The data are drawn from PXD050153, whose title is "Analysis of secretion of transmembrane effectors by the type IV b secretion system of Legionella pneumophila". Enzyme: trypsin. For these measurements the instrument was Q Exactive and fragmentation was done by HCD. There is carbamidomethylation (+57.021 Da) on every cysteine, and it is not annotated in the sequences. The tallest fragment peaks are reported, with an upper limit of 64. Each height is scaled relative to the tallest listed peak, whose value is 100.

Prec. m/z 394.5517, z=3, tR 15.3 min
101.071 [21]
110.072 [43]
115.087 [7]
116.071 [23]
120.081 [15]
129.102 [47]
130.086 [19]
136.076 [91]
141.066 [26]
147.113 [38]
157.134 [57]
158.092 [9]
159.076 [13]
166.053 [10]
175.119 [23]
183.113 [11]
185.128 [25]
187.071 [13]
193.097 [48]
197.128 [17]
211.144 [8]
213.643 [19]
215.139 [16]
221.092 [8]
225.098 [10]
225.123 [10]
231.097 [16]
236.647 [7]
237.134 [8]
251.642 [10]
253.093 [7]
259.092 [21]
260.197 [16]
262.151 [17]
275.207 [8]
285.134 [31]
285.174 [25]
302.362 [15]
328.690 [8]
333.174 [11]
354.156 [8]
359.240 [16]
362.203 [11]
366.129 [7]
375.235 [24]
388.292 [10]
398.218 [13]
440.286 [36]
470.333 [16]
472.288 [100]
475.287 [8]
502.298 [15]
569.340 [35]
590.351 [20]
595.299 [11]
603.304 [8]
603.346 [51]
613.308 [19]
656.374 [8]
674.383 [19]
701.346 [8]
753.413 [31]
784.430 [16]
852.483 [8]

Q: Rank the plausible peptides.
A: IFHSQPPLSR
Assignment confidence: 0.98
Alternative assignments: none close

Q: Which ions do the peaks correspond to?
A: {"175.119": "y1", "262.151": "y2", "375.235": "y3", "472.288": "y4", "236.647": "y4²⁺", "569.340": "y5", "285.174": "y5²⁺", "784.430": "y7", "398.218": "b3", "613.308": "b5", "158.092": "y1-NH3", "595.299": "b5-H2O", "101.071": "Imm-Q", "110.072": "Imm-H", "120.081": "Imm-F"}

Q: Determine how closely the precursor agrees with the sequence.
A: The theoretical m/z is 394.5524, which gives an error of -1.7 ppm.

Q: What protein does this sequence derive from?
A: Uncharacterized protein (C3928_11255, A0A2S6EWX2), residues 294 to 303; the same sequence is also encoded elsewhere (other genes: 5).

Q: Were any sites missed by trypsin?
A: No missed sites.